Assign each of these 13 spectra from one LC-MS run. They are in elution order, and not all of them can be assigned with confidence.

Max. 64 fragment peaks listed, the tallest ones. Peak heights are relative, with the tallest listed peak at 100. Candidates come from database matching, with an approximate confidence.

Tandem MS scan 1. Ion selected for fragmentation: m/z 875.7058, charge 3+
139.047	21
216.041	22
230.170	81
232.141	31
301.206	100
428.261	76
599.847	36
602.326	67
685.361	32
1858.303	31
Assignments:
y2 +GR: 232.141
y4 +PV: 428.261
y6 +SS: 602.326
b1 +(tmt)-A: 301.206
y7-CH4SO: 685.361
imm. Y(ph): 216.041
cleaved tag: 230.170
ID: (tmt)-APC(cam)SC(cam)SGDNDQY(ph)VLM(ox)SSPVGR (40%); alternatively (tmt)-APC(cam)S(ph)C(cam)SGDNDQYVLM(ox)SSPVGR (10%); alternatively (tmt)-APC(cam)SC(cam)S(ph)GDNDQYVLM(ox)SSPVGR (10%)
Same sequence; the site is what is uncertain.

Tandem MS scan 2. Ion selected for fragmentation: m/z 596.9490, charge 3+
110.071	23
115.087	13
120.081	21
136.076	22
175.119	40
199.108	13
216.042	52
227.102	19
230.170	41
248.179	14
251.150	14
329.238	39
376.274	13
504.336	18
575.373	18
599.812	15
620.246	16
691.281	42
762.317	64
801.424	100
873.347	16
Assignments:
y1 +R: 175.119
y4 +Y(ph)TT: 620.246
y5 +A: 691.281
y6 +A: 762.317
b1 +(tmt)-V: 329.238
b5: 801.424
y7-H2O: 873.347
internal-PE-CO: 199.108
internal-PE: 227.102
imm. Y: 136.076
imm. Y(ph): 216.042
cleaved tag: 230.170
ID: (tmt)-VLEDDPEAAY(ph)TTR (99%)
PTMs: a TMT 6/10/11-plex tag on the N-terminus and phosphorylation on Y10
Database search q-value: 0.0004
Stretches of unproven order: L2-D5, P6-E7, Y10-T12

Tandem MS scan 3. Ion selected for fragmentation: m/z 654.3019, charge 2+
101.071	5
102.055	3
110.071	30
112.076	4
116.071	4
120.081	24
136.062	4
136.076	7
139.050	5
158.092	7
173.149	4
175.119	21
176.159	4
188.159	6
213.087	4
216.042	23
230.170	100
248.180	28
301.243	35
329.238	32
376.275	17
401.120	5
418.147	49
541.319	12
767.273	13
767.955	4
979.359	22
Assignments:
y1 +R: 175.119
y2 +Y(ph): 418.147
y5 +FSD: 767.273
y7 +PD: 979.359
b1 +(tmt)-V: 329.238
b3 +PD: 541.319
y1-NH3: 158.092
y2-NH3: 401.120
a1: 301.243
internal-PD: 213.087
imm. F: 120.081
imm. Y: 136.076
imm. Y(ph): 216.042
cleaved tag: 230.170
ID: (tmt)-VPDFSDY(ph)R (99%)
PTMs: a TMT 6/10/11-plex tag on the N-terminus and phosphorylation on Y7
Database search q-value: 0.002
Stretches of unproven order: P2-D3, F4-D6

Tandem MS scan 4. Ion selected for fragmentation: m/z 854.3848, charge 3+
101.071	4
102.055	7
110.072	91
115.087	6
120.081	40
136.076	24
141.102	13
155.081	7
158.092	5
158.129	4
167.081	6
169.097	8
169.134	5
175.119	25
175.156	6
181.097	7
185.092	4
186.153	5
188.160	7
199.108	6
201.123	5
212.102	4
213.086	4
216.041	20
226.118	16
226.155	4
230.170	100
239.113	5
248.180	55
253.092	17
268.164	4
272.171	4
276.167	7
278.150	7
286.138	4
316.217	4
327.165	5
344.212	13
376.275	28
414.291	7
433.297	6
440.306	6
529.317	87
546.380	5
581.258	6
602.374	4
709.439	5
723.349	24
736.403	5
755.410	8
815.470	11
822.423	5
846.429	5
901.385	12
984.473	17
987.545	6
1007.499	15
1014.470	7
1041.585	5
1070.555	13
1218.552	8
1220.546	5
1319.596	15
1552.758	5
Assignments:
y1 +R: 175.119
y2 +T: 276.167
b2 +(tmt)-IA: 414.291
b3 +D: 529.317
b5 +PE: 755.410
b7 +HD: 1007.499
y1-NH3: 158.092
y7-H3PO4: 901.385
y8-H3PO4: 1014.470
y10-H3PO4: 1218.552
y11-H3PO4: 1319.596
imm. E: 102.055
imm. H: 110.072
imm. F: 120.081
imm. Y: 136.076
imm. Y(ph): 216.041
cleaved tag: 230.170
ID: (tmt)-IADPEHDHTGFLT(ph)EY(ph)VATR (85%); alternatively (tmt)-IADPEHDHTGFLTEY(ph)VAT(ph)R (10%)
Same sequence; the site is what is uncertain.
PTMs: a TMT 6/10/11-plex tag on the N-terminus, phosphorylation on T13 and phosphorylation on Y15
Stretches of unproven order: I1-A2, P4-E5, H6-D7, H8-A17

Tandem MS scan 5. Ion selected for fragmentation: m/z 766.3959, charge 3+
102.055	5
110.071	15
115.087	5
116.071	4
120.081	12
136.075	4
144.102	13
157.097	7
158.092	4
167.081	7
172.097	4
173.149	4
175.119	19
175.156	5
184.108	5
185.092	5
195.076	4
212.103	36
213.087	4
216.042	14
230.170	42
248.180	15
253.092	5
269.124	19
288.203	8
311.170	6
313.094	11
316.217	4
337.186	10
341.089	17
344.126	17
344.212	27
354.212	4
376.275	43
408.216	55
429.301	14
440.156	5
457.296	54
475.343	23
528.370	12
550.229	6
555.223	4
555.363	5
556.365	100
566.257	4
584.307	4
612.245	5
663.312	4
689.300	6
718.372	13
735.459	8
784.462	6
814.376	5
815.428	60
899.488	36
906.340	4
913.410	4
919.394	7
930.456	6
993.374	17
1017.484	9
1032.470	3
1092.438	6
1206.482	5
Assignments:
y1 +K(tmt): 376.275
y2 +V: 475.343
y3 +Y(ph): 718.372
y4 +P: 815.428
y4++: 408.216
y5 +D: 930.456
y6 +S: 1017.484
b1 +(tmt)-N: 344.212
b2 +L: 457.296
b3 +V: 556.365
b5 +PM: 784.462
b6 +D: 899.488
a1: 316.217
a2: 429.301
a3: 528.370
internal-PN-CO: 184.108
internal-DP-CO: 185.092
internal-PN: 212.103
internal-DP: 213.087
internal-PNG: 269.124
internal-PY(ph)-CO: 313.094
internal-PY(ph): 341.089
internal-PMD: 344.126
internal-PY(ph)V: 440.156
internal-PMDPN: 555.223
internal-PMDPNG: 612.245
imm. Y: 136.075
imm. Y(ph): 216.042
cleaved tag: 230.170
ID: (tmt)-NLVPMDPNGLSDPY(ph)VK(tmt) (99%)
PTMs: a TMT 6/10/11-plex tag on the N-terminus, phosphorylation on Y14 and a TMT 6/10/11-plex tag on K16
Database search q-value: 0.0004
Stretches of unproven order: P4-M5, P7-L10

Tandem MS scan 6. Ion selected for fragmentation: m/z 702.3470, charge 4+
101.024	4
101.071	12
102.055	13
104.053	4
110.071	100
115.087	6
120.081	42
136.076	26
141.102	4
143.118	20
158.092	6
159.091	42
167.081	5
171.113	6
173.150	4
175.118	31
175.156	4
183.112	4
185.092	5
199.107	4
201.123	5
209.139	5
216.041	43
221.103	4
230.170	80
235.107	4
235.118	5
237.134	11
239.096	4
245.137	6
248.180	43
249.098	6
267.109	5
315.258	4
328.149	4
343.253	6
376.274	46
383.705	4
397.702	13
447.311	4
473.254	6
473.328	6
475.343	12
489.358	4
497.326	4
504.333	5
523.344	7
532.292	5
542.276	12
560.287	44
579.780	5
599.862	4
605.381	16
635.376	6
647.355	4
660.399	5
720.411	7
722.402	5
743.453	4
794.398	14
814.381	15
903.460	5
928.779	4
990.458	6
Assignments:
y1 +R: 175.118
b2 +(tmt)-EN: 473.254
b3 +S: 560.287
b5 +PH: 794.398
b5++: 397.702
y1-NH3: 158.092
b3-H2O: 542.276
a3: 532.292
imm. E: 102.055
imm. H: 110.071
imm. Y: 136.076
imm. W: 159.091
imm. Y(ph): 216.041
cleaved tag: 230.170
ID: (tmt)-ENSPHWEHVDLTDIY(ph)K(tmt)ER (55%)

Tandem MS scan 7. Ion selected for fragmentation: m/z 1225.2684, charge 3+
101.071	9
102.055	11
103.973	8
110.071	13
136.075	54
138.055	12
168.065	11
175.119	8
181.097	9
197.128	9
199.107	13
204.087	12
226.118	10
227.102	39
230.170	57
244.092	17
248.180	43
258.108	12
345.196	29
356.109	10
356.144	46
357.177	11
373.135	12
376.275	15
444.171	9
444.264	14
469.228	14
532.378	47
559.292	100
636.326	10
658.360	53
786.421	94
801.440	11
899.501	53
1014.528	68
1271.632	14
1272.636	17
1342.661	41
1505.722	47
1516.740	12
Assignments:
y1 +K(tmt): 376.275
y2 +R: 532.378
y11: 1516.740
b1 +(tmt)-D: 345.196
b2 +V: 444.264
b3 +D: 559.292
b4 +V: 658.360
b5 +Q: 786.421
b6 +I: 899.501
b7 +D: 1014.528
b9 +QE: 1271.632
b10 +A: 1342.661
b11 +Y: 1505.722
y5-NH3: 801.440
internal-PE-CO: 199.107
internal-PE: 227.102
internal-DQ: 244.092
internal-QE: 258.108
internal-PEE: 356.144
internal-QID: 357.177
internal-DQE: 373.135
internal-DQEA: 444.171
internal-LPEE: 469.228
imm. Q: 101.071
imm. E: 102.055
imm. Y: 136.075
cleaved tag: 230.170
b9 isotope: 1272.636
ID: (tmt)-DVDVQIDQEAYLPEEIAGGVEIY(ph)NGDRK(tmt) (90%)
PTMs: a TMT 6/10/11-plex tag on the N-terminus, phosphorylation on Y23 and a TMT 6/10/11-plex tag on K28
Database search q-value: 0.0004
Stretches of unproven order: Q8-E9, L12-A17, G18-D26

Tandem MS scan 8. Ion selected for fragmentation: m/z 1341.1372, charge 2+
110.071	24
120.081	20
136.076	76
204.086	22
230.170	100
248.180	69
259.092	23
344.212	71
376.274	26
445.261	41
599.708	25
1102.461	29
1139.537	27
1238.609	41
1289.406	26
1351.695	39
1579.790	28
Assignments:
y10: 1139.537
y11 +V: 1238.609
y12 +I: 1351.695
y14 +LD: 1579.790
b1 +(tmt)-N: 344.212
b2 +T: 445.261
b7: 1102.461
imm. F: 120.081
imm. Y: 136.076
cleaved tag: 230.170
ID: (tmt)-NTY(ph)NQTALDIVNQFTTSQASR (60%); alternatively (tmt)-NTYNQT(ph)ALDIVNQFTTSQASR (30%)
Same sequence; the site is what is uncertain.

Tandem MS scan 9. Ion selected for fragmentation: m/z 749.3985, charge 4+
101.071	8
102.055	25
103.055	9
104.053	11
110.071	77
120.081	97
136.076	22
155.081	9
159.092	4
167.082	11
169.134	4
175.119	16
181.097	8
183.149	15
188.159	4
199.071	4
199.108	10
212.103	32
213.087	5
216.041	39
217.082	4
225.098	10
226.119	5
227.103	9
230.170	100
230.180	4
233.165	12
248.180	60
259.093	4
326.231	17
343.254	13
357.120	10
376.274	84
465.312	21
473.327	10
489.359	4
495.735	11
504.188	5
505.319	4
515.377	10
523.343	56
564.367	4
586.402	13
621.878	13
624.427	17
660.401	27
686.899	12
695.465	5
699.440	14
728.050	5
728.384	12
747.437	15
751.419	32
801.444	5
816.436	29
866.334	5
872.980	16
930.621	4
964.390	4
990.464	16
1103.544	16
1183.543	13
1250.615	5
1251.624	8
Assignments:
y1 +K(tmt): 376.274
y2 +F: 523.343
y3 +H: 660.401
y4 +S: 747.437
y5 +Y(ph): 990.464
y5++: 495.735
y6 +I: 1103.544
y7 +F: 1250.615
b1 +(tmt)-L: 343.254
b4++ +K(tmt)TQ: 465.312
b6++ +PT: 564.367
b7++ +D: 621.878
b10++ +EEM: 816.436
b11++ +L: 872.980
internal-PT-H2O: 181.097
internal-TD-H2O: 199.071
internal-PT: 199.108
internal-TD: 217.082
internal-SH: 225.098
internal-QP: 226.119
internal-EE: 259.093
internal-IY(ph): 357.120
internal-FIY(ph): 504.188
imm. Q: 101.071
imm. E: 102.055
imm. M: 104.053
imm. H: 110.071
imm. F: 120.081
imm. Y: 136.076
imm. Y(ph): 216.041
cleaved tag: 230.170
ID: (tmt)-LK(tmt)TQPTDEEMLFIY(ph)SHFK(tmt) (99%)
PTMs: a TMT 6/10/11-plex tag on the N-terminus, a TMT 6/10/11-plex tag on K2, phosphorylation on Y14 and a TMT 6/10/11-plex tag on K18
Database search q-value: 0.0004
Stretches of unproven order: K2-Q4, P5-T6, E8-M10

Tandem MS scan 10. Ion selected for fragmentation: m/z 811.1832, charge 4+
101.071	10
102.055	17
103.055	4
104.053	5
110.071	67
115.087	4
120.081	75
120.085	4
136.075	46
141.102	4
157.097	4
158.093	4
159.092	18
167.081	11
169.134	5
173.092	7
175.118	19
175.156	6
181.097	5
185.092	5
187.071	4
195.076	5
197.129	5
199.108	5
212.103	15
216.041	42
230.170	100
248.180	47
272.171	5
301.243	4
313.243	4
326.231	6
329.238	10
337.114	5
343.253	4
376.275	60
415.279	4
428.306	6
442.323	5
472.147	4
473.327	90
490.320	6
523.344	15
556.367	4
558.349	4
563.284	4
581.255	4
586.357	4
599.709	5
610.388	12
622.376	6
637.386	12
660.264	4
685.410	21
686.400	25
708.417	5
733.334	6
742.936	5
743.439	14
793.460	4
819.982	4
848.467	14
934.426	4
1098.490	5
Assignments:
y1 +K(tmt): 376.275
y2 +P: 473.327
y3 +H: 610.388
b3++ +(tmt)-K(tmt)IE: 415.279
b7++: 586.357
b9++ +AE: 686.400
b10++ +L: 742.936
b11++ +T: 793.460
b12-H2O++: 819.982
internal-TA: 173.092
internal-LY(ph)D: 472.147
imm. E: 102.055
imm. H: 110.071
imm. F: 120.081
imm. Y: 136.075
imm. Y(ph): 216.041
cleaved tag: 230.170
ID: (tmt)-K(tmt)IEIGDGAELTAEFLY(ph)DEVHPK(tmt) (85%)
PTMs: a TMT 6/10/11-plex tag on the N-terminus, a TMT 6/10/11-plex tag on K1, phosphorylation on Y16 and a TMT 6/10/11-plex tag on K22
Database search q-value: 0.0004
Stretches of unproven order: K1-E3, I4-G7, A8-E9, A12-V19

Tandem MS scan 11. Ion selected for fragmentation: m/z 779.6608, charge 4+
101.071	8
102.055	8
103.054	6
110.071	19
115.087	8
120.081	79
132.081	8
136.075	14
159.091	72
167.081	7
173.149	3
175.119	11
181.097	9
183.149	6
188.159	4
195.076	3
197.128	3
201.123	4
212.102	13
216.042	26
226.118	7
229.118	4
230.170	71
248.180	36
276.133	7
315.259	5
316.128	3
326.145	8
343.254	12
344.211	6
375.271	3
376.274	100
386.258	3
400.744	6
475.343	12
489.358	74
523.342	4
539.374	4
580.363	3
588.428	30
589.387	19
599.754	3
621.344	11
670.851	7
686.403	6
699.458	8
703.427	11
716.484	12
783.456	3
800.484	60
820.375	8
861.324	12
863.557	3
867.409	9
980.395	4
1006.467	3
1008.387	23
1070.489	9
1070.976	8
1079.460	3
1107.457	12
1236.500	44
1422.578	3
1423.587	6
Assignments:
y1 +K(tmt): 376.274
y2 +L: 489.358
y3 +V: 588.428
y4 +Q: 716.484
y5 +F: 863.557
b1 +(tmt)-I: 343.254
b3 +YD: 621.344
b5 +MD: 867.409
b9++: 820.375
b14++: 1070.489
y4-NH3: 699.458
a1: 315.259
imm. Q: 101.071
imm. E: 102.055
imm. F: 120.081
imm. Y: 136.075
imm. Y(ph): 216.042
cleaved tag: 230.170
ID: (tmt)-IYDMDK(tmt)DGY(ph)ISNGELFQVLK(tmt) (98%)
PTMs: a TMT 6/10/11-plex tag on the N-terminus, a TMT 6/10/11-plex tag on K6, phosphorylation on Y9 and a TMT 6/10/11-plex tag on K20
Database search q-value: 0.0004
Stretches of unproven order: Y2-D3, M4-D5, K6-Y9, I10-E14

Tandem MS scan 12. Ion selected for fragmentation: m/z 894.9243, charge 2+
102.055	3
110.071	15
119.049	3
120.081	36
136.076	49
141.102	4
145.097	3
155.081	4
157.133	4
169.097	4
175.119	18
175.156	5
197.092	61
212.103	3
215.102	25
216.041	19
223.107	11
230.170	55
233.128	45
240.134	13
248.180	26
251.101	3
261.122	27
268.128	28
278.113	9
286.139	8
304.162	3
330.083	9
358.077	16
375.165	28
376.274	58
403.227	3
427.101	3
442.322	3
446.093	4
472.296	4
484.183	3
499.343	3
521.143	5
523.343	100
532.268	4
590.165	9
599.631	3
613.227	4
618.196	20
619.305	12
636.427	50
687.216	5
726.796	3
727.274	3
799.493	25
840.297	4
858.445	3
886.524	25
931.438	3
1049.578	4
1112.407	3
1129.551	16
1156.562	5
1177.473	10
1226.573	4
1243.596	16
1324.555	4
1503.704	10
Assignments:
y1 +K(tmt): 376.274
y2 +F: 523.343
y3 +I: 636.427
y4 +Y: 799.493
y5 +S: 886.524
y6 +Y(ph): 1129.551
y7 +N: 1243.596
y9 +PY: 1503.704
b2 +(ac)-AT: 215.102
b3 +A: 286.139
y7-NH3: 1226.573
b2-H2O: 197.092
b3-H2O: 268.128
internal-AP-CO: 141.102
internal-AP: 169.097
internal-SY-CO: 223.107
internal-PY-CO: 233.128
internal-SY: 251.101
internal-PY: 261.122
internal-YN: 278.113
internal-NY(ph)-CO: 330.083
internal-NY(ph): 358.077
internal-PYN: 375.165
internal-YNY(ph): 521.143
internal-PYNY(ph): 618.196
imm. F: 120.081
imm. Y: 136.076
imm. Y(ph): 216.041
cleaved tag: 230.170
ID: (ac)-ATAPYNY(ph)SYIFK(tmt) (99%)
PTMs: acetylation on the N-terminus, phosphorylation on Y7 and a TMT 6/10/11-plex tag on K12
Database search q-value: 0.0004
Stretches of unproven order: A1-T2, P4-Y5

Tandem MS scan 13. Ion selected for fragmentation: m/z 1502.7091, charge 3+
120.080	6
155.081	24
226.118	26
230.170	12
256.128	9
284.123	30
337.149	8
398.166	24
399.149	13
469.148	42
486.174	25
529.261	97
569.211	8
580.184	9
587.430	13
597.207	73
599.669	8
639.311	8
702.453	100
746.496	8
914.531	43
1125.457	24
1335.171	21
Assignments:
y5: 529.261
y9: 1125.457
b1 +(tmt)-K(tmt): 587.430
b2 +D: 702.453
b4 +PD: 914.531
b18++: 1335.171
y6-H2O: 639.311
internal-PG: 155.081
internal-PQ: 226.118
internal-PGE: 284.123
internal-PGEN: 398.166
internal-PQY(ph): 469.148
internal-PQY(ph)Q: 597.207
imm. F: 120.080
cleaved tag: 230.170
ID: (tmt)-K(tmt)DPDERPTFEYIQSFLEDYFTATEPQY(ph)QPGENL (55%)

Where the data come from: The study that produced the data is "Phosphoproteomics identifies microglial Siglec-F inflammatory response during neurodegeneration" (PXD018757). In terms of species, the sample is from Mus musculus. Urea lysis, trypsin digestion, TMT 6/10-plex labelling, pTyr IP plus IMAC, pSer/pThr motif IP, high-pH fractionation, Fe-NTA; nanoLC-MS/MS on Q Exactive Plus/HF-X Orbitrap, HCD. Recorded for this sample: method: TMT labelled, phosphopeptide enrichment, LC-MS/MS; extract: phosphotyrosine enrichment. The proteins had been digested by trypsin. Which fragmentation method? HCD.